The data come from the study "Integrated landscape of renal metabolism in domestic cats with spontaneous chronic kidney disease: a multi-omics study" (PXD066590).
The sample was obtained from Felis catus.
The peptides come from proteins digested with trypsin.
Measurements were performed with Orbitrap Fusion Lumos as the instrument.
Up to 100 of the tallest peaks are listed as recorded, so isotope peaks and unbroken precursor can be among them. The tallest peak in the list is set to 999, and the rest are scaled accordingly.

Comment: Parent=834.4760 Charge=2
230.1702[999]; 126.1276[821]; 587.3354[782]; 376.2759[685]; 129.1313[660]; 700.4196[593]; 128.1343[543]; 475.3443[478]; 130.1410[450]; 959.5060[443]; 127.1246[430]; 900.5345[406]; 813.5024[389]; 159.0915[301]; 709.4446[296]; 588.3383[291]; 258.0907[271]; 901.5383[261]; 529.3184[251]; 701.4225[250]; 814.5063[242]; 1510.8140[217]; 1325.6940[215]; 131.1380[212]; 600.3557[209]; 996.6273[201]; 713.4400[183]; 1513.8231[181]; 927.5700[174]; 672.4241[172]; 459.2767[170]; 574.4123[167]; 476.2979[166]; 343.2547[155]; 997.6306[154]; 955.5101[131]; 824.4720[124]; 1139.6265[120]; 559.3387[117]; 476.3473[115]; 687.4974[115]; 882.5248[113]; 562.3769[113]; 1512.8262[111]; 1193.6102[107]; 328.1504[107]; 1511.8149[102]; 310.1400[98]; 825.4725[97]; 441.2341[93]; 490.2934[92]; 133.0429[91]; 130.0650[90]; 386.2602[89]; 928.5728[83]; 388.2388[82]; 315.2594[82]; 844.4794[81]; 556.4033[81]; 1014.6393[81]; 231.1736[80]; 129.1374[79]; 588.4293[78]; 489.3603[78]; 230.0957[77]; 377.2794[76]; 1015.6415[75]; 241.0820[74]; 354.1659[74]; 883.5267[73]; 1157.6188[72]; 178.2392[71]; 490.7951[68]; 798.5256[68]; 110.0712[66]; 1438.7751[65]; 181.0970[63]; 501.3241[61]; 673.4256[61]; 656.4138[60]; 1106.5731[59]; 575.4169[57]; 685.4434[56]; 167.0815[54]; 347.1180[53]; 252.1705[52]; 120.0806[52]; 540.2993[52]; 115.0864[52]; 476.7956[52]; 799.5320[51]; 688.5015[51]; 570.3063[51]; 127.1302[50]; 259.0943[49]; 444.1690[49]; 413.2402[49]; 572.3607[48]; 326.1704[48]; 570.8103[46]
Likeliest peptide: (tmt)-LGEALMDFSVK(tmt)
Posterior probability: 99%
PTMs: a TMT 6/10/11-plex tag on the N-terminus and a TMT 6/10/11-plex tag on K11
Precursor error: +0.3 ppm
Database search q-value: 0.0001
Protein: Serpin domain-containing protein (SERPING1, A0ABI7Y7Z6)
Position in protein: 154-164
Protein's organism: Felis catus
Precursor neutral mass: 1666.937 Da
Fragment matches: 230.1702 -> whole tag, 126.1276 -> reporter, 376.2759 -> y1, 129.1313 -> reporter, 128.1343 -> reporter, 475.3443 -> y2, 130.1410 -> reporter, 959.5060 -> b7, 127.1246 -> reporter, 709.4446 -> y4, 529.3184 -> b3, 1325.6940 -> y10, 131.1380 -> reporter, 600.3557 -> b4, 713.4400 -> b5, 343.2547 -> b1, 955.5101 -> y6, 824.4720 -> y5, 1139.6265 -> y8, 476.3473 -> y2+i, 562.3769 -> y3, 1193.6102 -> b9, 825.4725 -> y5+i, 315.2594 -> a1, 844.4794 -> b6, 231.1736 -> whole tag+i, 129.1374 -> reporter, 377.2794 -> y1+i, 501.3241 -> a3, 1106.5731 -> b8, 685.4434 -> a5, 120.0806 -> immonium F, 127.1302 -> reporter, 572.3607 -> a4